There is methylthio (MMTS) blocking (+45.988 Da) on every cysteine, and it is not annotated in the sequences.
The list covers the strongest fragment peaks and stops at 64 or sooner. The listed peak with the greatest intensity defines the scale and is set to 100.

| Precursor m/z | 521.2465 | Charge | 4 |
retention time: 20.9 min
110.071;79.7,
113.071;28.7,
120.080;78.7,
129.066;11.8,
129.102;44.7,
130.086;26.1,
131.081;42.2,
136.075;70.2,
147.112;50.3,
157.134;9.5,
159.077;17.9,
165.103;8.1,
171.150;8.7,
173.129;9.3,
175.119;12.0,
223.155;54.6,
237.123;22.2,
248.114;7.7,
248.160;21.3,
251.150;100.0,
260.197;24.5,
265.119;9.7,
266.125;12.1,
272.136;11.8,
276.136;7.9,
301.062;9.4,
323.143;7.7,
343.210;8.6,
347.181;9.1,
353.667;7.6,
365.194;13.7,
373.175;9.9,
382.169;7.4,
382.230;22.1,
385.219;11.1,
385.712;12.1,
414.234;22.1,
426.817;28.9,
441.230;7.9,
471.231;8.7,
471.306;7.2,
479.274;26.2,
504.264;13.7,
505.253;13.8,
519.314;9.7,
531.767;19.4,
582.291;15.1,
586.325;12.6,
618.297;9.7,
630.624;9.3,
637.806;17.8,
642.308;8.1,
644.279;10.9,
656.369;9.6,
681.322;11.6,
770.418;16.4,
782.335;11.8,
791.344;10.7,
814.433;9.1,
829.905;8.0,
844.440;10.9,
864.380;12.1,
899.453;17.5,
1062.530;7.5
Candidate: GTGAHGYFQTYENHSALTK (confident, 99%)
Error: -1.6 ppm
Matched intensity: 53%
Order taken from the database: G1-T2, G3-H5, G6-Y7, S15-L17
Interpreted peaks: 110.071: immonium H, 120.080: immonium F, 129.066: GA internal, 129.102: y1-H2O, 130.086: y1-NH3, 131.081: a2, 136.075: immonium Y, 147.112: y1, 159.077: b2, 237.123: TY-CO internal, 248.160: y2, 265.119: TY internal, 266.125: GAH internal, 276.136: FQ internal, 385.712: y7^2+, 441.230: y8-H2O^2+, 519.314: y5, 531.767: y9^2+, 582.291: y10^2+, 637.806: y11-NH3^2+, 644.279: b7, 656.369: y6, 770.418: y7, 782.335: b14^2+, 791.344: b8, 829.905: y14^2+, 899.453: y8, 1062.530: y9

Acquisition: Protease: trypsin. The instrument in this experiment was Orbitrap Exploris 480; ions were fragmented by HCD.